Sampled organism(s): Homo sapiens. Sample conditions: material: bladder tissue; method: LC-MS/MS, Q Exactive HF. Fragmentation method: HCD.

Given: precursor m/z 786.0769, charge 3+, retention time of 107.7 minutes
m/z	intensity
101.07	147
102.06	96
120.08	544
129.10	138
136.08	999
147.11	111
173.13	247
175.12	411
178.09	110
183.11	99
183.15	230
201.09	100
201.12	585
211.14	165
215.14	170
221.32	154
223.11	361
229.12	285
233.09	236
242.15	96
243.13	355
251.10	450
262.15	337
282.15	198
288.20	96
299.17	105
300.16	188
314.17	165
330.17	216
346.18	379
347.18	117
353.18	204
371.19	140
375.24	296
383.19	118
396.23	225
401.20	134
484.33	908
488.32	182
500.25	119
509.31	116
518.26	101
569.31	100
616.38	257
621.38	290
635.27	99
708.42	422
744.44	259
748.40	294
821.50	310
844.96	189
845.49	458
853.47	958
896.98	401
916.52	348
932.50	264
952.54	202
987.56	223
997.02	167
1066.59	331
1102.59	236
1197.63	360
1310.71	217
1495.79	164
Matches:
* YSLEASPLGQLMNMLSHPVIR | 0.99
Calculated monoisotopic mass: 2355.2079 Da
Precursor error: +0.4 ppm
Bonds covered: 16 of 20
Source protein: E3 ubiquitin-protein ligase HUWE1 (HUWE1, Q7Z6Z7)
Measured neutral mass: 2355.209 Da
Fragment ions: 136.08 is Imm-Y, 853.47 is y15^2, 484.33 is y4, 201.12 is int. SL, 251.10 is b2, 708.42 is y6, 175.12 is y1, 896.98 is y16^2, 346.18 is b3-H2O, 223.11 is a2, 1197.63 is y10, 243.13 is int. LE, 1066.59 is y9, 821.50 is y7, 748.40 is y13^2, 621.38 is y5, 932.50 is y17^2, 173.13 is int. SL-CO, 233.09 is b2-H2O, 183.15 is int. PL-CO, 396.23 is int. PLGQ, 1310.71 is y11, 330.17 is int. SLE, 952.54 is y8, 844.96 is y15-NH3^2, 215.14 is int. LE-CO, 997.02 is y18^2, 211.14 is int. PL, 314.17 is int. LEA, 1495.79 is y13, 101.07 is Imm-Q, 401.20 is int. SLEA, 509.31 is int. PLGQL, 299.17 is int. LGQ, 201.09 is int. EA, 183.11 is int. SL-H2O, 242.15 is int. QL, 288.20 is y2, 102.06 is Imm-E